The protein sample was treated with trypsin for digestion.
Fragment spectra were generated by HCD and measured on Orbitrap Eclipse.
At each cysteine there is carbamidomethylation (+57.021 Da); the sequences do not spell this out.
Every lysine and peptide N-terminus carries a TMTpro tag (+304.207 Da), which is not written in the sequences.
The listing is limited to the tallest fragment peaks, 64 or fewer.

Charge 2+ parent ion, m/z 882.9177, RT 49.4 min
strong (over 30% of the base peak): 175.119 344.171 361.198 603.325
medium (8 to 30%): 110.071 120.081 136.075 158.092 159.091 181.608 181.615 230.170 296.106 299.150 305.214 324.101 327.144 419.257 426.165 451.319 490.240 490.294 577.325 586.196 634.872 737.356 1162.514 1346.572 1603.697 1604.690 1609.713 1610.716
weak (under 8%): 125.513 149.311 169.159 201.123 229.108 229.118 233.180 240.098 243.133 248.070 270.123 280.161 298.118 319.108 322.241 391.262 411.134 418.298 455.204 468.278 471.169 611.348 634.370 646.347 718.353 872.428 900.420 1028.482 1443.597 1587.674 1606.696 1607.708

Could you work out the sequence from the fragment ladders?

Neutral precursor mass: 1763.821 Da, from m/z 882.9177 at charge 2+.

In the y series, reading runs from the C-terminus and begins at water plus a proton (19.018):
y1 175.119: +156.101 = R
y2 361.198: +186.079 = W
y3 490.240: +129.042 = E
y4 603.325: +113.085 = L/I
y5 718.353: +115.028 = D
y7 1028.482: +310.129 = a gap, perhaps F + Y
y? 1346.572: +318.090 = residues not identified by this step
Subtract the last y ion from the whole peptide (MH+): 418.26 = N with the terminal +304.21

Take a proton (1.007) as the start and read the b series from the N-terminus:
b1 419.257: +418.250 = N with the terminal +304.21
b2 490.294: +71.037 = A
b3 577.325: +87.031 = S
b4 737.356: +160.031 = C(+57.02)
b5 900.420: +163.064 = Y
b7 1162.514: +262.094 = a gap, perhaps D + F, or M + M

Across the two ladders, b 900.420 to the complement of y 718.353: 147.06 = F

The matched peptide reads NASCYFDIEWR and has a calculated mass of 1763.826 Da. Note that the steps do not separate L from I.

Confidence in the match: 0.99
Peak annotations: F immonium at 120.081, Y immonium at 136.075, y1-NH3 at 158.092, W immonium at 159.091, y1 at 175.119, DI-CO internal at 201.123, DI internal at 229.118, IE internal at 243.133, SC internal at 248.070, CY-CO internal at 296.106, intact tag at 305.214, ASC internal at 319.108, CY internal at 324.101, y2-NH3 at 344.171, y2 at 361.198, a1 at 391.262, SCY internal at 411.134, b1 at 419.257, YFD internal at 426.165, CYF internal at 471.169, y3 at 490.240, b2 at 490.294, b3 at 577.325, CYFD internal at 586.196, y4 at 603.325, y5 at 718.353, b4 at 737.356, a5 at 872.428, b5 at 900.420, y7 at 1028.482, b7 at 1162.514, y10 at 1346.572